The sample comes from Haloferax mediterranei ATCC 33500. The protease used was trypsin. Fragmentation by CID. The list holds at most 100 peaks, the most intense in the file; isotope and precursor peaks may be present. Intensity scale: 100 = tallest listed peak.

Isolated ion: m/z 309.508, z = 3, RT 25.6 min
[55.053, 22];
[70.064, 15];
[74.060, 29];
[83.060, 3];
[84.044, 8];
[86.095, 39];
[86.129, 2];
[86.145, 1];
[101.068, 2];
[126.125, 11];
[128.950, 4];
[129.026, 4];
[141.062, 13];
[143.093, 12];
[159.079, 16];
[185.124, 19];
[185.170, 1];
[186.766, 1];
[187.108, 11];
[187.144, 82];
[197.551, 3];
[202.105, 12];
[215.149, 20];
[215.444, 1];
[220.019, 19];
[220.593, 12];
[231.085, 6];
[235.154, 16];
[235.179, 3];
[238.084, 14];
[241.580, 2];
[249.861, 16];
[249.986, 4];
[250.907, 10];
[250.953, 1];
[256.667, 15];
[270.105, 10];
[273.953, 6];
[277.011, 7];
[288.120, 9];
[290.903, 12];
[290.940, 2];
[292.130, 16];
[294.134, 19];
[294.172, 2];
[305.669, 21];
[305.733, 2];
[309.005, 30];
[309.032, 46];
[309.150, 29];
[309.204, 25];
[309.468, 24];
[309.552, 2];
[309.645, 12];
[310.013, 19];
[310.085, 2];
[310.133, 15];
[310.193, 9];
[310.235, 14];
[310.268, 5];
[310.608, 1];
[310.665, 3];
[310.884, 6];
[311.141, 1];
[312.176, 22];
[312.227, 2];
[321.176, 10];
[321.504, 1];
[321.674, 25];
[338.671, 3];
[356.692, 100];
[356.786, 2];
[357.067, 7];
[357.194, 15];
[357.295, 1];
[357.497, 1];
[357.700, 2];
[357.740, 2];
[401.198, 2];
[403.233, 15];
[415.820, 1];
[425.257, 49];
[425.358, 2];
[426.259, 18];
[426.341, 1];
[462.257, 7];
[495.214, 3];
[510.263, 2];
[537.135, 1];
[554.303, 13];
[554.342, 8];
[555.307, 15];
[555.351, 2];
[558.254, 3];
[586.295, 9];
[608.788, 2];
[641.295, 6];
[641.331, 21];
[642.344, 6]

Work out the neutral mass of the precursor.
Using (m/z − 1.00728) × 3, the mass is 925.502 Da.

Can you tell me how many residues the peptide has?
8 residues.

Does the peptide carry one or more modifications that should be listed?
No.

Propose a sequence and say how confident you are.
TLASELHR
Match probability: 0.98
Runners-up: none found

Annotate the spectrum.
74.060: a1
84.044: immonium E-H2O
86.095: immonium L/I
187.144: a2
270.105: ASE-H2O internal
288.120: ASE internal
312.176: y2
321.176: y5 2+
356.692: y6 2+
357.194: y6 2+ 13C
357.700: y6 2+ 13C2
401.198: LASE internal
425.257: y3
426.259: y3 13C
554.303: y4
641.331: y5

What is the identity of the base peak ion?
The peak at m/z 356.692 comes from y6 2+, that is, the last 6 residues (ASELHR), charge 2+.

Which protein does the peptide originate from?
Uncharacterized protein (HFX_1727, I3R5C3), residues 147 to 154.

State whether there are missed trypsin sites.
The peptide contains none.

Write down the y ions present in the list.
y2, y3, y4, y5 and y6.